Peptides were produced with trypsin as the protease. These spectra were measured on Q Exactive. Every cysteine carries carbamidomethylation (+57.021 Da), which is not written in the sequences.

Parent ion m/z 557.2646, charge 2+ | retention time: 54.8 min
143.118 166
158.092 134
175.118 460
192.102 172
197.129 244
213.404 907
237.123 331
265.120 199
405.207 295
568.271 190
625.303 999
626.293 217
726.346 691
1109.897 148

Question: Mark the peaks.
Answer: 175.118 = y1 +R, 405.207 = y3 +TE, 568.271 = y4 +Y, 726.346 = y6 +TG, 158.092 = y1-NH3, 197.129 = a2

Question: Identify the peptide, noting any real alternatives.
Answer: [Gln->pyro-Glu]-QIYTGYTER, probability 0.99

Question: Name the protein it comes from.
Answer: Citrate synthase 1 (gltA2, P9WPD5), residues 415 to 423.

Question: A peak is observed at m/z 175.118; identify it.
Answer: The identity of the m/z 175.118 peak is y1: the last residue (R), charge 1+.